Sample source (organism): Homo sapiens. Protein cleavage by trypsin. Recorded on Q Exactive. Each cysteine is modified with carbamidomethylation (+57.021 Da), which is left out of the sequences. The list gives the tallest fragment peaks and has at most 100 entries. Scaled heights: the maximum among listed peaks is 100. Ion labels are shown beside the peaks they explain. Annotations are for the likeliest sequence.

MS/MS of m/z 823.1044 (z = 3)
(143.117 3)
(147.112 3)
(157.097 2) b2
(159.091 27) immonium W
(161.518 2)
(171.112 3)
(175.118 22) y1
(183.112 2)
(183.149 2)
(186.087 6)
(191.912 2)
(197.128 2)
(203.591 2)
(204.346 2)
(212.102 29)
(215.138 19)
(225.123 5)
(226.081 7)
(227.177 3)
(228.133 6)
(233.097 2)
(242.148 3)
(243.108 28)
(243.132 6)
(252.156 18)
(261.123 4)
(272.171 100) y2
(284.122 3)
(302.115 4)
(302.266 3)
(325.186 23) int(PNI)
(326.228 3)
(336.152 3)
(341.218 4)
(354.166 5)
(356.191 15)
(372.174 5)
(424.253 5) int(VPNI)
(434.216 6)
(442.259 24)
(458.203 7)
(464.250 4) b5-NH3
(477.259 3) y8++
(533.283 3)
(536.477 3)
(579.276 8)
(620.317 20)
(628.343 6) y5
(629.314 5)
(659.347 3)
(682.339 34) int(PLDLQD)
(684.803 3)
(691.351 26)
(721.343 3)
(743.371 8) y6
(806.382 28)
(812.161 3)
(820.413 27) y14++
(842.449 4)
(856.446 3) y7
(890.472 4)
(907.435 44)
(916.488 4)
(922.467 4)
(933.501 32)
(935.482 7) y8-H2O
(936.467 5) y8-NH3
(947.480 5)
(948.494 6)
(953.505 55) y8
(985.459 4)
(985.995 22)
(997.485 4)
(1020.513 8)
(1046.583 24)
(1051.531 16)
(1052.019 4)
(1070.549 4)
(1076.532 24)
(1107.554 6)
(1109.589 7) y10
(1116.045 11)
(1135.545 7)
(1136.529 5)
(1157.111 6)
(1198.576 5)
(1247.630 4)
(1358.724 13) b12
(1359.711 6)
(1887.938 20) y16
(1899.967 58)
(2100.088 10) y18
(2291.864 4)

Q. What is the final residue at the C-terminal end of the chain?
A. Arginine, R.

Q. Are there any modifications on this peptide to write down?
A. Yes. What should be reported: deamidation on N12.

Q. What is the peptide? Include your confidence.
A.
- GVPNIVFTWTKN[Deamidated]GVPLDLQDPR: 0.95

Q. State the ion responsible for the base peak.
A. That's y2 at m/z 272.171, in other words the last 2 residues (PR), charge 1+.

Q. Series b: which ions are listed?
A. b2 and b12.

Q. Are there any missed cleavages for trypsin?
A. Missed after K11; count 1.

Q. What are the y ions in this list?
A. y1, y2, y5, y6, y7, y8, y10, y14, y16 and y18.